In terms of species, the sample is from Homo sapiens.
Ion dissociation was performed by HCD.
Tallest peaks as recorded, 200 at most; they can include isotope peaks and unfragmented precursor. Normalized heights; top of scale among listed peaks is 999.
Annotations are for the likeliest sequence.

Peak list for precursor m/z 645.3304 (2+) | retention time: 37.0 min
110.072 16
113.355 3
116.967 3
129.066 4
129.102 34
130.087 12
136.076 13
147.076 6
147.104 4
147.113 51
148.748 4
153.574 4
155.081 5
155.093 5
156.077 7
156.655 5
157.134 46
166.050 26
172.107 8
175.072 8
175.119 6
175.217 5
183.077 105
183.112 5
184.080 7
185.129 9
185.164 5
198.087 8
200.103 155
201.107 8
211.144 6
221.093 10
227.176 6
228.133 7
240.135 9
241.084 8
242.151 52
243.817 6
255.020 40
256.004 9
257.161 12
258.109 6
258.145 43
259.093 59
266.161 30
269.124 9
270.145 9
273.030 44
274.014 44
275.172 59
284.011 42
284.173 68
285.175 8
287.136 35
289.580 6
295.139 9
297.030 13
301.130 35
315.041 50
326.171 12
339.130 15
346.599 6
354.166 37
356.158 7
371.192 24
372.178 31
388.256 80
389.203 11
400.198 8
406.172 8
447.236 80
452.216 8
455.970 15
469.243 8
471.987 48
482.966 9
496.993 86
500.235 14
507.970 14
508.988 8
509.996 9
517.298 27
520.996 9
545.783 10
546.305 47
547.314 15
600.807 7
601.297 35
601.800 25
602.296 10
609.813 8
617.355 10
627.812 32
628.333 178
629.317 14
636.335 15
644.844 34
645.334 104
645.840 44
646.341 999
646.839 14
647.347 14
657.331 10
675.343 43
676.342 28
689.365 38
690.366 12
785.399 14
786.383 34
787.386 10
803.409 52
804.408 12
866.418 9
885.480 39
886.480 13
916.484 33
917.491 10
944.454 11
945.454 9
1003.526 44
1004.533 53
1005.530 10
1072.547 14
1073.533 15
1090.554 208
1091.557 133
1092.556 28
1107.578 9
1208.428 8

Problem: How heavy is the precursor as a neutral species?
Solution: It comes to 1288.646 Da, via (m/z − 1.00728) × 2.

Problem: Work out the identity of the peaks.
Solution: 147.11: y1 +K; 284.17: y2 +H; 447.24: y3 +Y; 546.31: y4 +V; 675.34: y5 +E; 803.41: y6 +Q; 916.48: y7 +L; 1003.53: y8 +S; 1090.55: y9 +S; 545.78: y9 2+; 609.81: y10 2+ +Q; 200.10: b2 +AQ; 287.14: b3 +S; 129.10: y1-H2O; 130.09: y1-NH3; 266.16: y2-H2O; 657.33: y5-H2O; 785.40: y6-H2O; 786.38: y6-NH3; 1072.55: y9-H2O; 1073.53: y9-NH3; 600.81: y10-H2O 2+; 601.30: y10-NH3 2+; 183.08: b2-NH3; 269.12: b3-H2O; 356.16: b4-H2O; 469.24: b5-H2O; 172.11: a2; 645.33: precursor 2+; 147.08: int(SS-CO); 175.07: int(SS); 242.15: int(LQ); 258.11: int(QE); 301.13: int(YH); 371.19: int(LQE); 400.20: int(VYH); 110.07: imm H; 136.08: imm Y; 184.08: b2-NH3 isotope; 201.11: b2 isotope; 285.18: y2 isotope; 601.80: y10-NH3 2+ isotope; 602.30: y10-NH3 2+ 2nd isotope; 645.84: precursor 2+ isotope; 676.34: y5 isotope; 787.39: y6-NH3 isotope; 804.41: y6 isotope; 917.49: y7 isotope; 1004.53: y8 isotope; 1005.53: y8 2nd isotope; 1091.56: y9 isotope; 1092.56: y9 2nd isotope

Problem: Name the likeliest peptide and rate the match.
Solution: AQSSLQEVYHK (confidence 0.99)